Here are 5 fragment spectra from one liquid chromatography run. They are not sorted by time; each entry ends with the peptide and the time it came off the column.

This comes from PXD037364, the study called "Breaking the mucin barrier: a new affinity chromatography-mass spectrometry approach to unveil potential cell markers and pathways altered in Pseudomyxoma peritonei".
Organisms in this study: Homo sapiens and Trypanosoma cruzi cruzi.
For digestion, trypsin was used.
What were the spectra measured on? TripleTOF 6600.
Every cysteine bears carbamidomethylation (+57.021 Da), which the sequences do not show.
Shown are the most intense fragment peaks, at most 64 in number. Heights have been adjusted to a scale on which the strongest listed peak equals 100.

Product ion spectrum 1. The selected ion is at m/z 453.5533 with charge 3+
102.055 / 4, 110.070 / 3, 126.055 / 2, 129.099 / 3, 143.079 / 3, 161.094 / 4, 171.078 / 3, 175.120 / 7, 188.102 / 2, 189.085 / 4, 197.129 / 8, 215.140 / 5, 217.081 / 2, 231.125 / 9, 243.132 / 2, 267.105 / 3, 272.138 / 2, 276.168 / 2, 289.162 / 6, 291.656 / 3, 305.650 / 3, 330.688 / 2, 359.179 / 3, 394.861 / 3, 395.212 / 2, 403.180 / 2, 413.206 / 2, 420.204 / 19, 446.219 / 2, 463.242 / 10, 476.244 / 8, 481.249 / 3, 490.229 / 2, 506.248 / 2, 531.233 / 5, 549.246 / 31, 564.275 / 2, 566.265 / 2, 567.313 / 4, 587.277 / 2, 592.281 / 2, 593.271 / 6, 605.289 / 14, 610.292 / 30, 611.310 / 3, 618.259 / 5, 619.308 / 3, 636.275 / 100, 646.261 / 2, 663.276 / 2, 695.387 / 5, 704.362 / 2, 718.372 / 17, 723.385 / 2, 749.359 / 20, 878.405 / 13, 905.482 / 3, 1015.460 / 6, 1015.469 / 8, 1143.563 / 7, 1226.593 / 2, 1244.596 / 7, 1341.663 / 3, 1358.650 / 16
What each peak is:
102.055: imm(E)
110.070: imm(H)
175.120: y1+
188.102: a2+
215.140: internal-EI-CO
217.081: internal-SE
243.132: internal-EI
272.138: y2-NH3+
289.162: y2+
305.650: b5++
403.180: y3-NH3+
420.204: y3+
463.242: b4-H2O+
481.249: b4+
531.233: y4-H2O+
549.246: y4+
592.281: b5-H2O+
593.271: b5-NH3+
610.292: b5+
618.259: y5-H2O+
636.275: y5+
695.387: a6+
723.385: b6+
749.359: y6+
878.405: y7+
1015.460: y8+
1143.563: y9+
1226.593: y10-H2O+
1244.596: y10+
1358.650: parent+
Likeliest peptide: NTKHEISEMNR (firm, 99%)
tR = 23.2 min

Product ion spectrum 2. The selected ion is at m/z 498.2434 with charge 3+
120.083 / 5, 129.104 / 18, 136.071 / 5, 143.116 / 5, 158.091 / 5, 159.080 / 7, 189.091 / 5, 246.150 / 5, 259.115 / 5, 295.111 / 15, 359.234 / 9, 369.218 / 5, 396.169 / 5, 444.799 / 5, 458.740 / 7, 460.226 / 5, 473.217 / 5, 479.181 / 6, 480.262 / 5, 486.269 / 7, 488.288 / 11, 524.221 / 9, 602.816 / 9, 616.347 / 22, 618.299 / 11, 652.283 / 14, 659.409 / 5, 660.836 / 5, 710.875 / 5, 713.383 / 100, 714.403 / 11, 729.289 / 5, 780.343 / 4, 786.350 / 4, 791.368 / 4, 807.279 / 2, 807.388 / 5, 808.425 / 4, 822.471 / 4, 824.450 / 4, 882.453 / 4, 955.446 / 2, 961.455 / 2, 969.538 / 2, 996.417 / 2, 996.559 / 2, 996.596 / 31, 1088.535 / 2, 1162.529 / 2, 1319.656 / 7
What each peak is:
120.083: imm(F)
158.091: y1-NH3+
295.111: b2+
396.169: b3+
460.226: b4-CH4SO+
488.288: y4+
524.221: b4+
616.347: y5+
652.283: b5+
780.343: b6+
969.538: y8+
Likeliest peptide: M[Oxidation]FTQQQPQELAR (firm, 99%)
tR = 17.2 min

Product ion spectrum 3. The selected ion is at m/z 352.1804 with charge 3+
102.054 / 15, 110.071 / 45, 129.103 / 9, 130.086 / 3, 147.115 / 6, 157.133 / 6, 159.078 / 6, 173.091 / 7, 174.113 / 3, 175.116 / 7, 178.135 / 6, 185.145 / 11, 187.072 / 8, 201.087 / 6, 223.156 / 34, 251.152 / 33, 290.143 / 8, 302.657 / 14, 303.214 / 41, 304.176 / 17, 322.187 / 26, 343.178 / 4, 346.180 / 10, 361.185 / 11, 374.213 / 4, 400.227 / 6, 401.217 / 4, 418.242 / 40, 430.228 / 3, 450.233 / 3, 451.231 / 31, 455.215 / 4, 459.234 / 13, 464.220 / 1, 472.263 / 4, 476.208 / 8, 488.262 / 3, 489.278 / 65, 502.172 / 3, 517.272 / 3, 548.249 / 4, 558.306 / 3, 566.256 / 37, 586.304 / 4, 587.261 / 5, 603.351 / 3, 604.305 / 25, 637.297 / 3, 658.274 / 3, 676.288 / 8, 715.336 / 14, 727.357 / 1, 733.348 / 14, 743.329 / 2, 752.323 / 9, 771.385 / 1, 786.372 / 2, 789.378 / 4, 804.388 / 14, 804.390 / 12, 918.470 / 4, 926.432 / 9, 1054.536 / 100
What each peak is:
102.054: imm(E)
110.071: imm(H)
129.103: y1-H2O+
130.086: y1-NH3+
147.115: y1+
159.078: internal-DA-CO
173.091: internal-AE-CO
187.072: internal-DA
201.087: internal-AE
223.156: a2+
251.152: b2+
302.657: y5++
303.214: y2+
304.176: b3-H2O+
322.187: b3+
346.180: parent-H2O+++
400.227: y3-H2O+
401.217: y3-NH3+
418.242: y3+
450.233: y8-H2O++
451.231: b4+
459.234: y8++
489.278: y4+
548.249: b5-H2O+
566.256: b5+
586.304: y5-H2O+
604.305: y5+
637.297: b6+
715.336: y6-H2O+
733.348: y6+
752.323: b7+
786.372: y7-H2O+
804.388: y7+
1054.536: parent+
Likeliest peptide: HIAEDADRK (firm, 99%)
tR = 21.4 min

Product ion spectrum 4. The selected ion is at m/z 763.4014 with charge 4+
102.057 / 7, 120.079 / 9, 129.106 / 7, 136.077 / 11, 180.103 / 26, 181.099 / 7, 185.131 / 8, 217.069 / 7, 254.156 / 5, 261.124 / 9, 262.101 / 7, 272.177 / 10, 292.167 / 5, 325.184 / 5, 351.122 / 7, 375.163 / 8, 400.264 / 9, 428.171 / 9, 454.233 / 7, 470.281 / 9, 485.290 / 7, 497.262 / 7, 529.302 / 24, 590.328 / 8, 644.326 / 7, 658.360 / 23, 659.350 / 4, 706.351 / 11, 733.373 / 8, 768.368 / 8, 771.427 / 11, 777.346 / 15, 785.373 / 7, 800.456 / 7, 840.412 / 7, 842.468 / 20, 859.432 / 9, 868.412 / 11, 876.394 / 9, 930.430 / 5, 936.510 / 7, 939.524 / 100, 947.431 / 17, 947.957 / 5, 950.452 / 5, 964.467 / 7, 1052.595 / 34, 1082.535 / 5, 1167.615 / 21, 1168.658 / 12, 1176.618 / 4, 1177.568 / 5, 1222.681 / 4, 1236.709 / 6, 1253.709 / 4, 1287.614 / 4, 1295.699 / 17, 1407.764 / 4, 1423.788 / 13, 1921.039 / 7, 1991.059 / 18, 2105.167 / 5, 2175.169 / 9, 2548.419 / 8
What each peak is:
136.077: imm(Y)
261.124: b2+
375.163: b3+
400.264: y3+
529.302: y4+
658.360: y5+
771.427: y6+
777.346: b7+
842.468: y7+
876.394: b8+
930.430: b9-NH3+
939.524: y8+
947.431: b9+
1052.595: y9+
1167.615: y10+
1295.699: y11+
1423.788: y12+
1991.059: y17+
2175.169: y19+
Likeliest peptide: LM[Oxidation]NETTAVALAYGIYKQDLPALEEKPR (firm, 99%)
tR = 25.2 min

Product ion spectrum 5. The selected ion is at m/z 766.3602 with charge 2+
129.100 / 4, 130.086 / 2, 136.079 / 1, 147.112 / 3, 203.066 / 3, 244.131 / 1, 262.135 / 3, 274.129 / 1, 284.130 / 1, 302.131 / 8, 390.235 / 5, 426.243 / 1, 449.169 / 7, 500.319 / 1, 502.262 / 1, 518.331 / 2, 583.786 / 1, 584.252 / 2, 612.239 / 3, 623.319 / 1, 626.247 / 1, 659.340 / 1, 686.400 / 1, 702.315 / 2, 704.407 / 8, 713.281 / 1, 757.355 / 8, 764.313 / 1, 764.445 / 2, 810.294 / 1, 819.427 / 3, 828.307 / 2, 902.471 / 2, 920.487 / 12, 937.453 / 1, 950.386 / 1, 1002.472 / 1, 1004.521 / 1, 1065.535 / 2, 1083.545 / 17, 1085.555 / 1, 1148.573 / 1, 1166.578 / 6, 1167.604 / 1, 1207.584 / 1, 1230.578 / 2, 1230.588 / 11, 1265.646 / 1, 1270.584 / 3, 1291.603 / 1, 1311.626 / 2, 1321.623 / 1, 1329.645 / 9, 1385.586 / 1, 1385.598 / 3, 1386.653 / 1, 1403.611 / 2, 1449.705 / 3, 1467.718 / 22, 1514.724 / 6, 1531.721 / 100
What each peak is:
129.100: y1-H2O+
130.086: y1-NH3+
147.112: y1+
203.066: b2+
244.131: y2-H2O+
262.135: y2+
302.131: b3+
390.235: y3+
449.169: b4+
500.319: y4-H2O+
518.331: y4+
612.239: b5+
686.400: y5-H2O+
704.407: y5+
713.281: b6+
757.355: parent-H2O++
764.313: b7-CH4SO+
810.294: b7-H2O+
819.427: y6+
828.307: b7+
902.471: y7-H2O+
920.487: y7+
950.386: b8-CH4SO+
1065.535: y8-H2O+
1083.545: y8+
1166.578: y9-CH4SO+
1230.578: y9+
1265.646: y10-CH4SO+
1270.584: b10+
1311.626: y10-H2O+
1329.645: y10+
1385.598: b11+
Likeliest peptide: SDVM[Oxidation]YTDWKKDK (firm, 99%)
tR = 17.2 min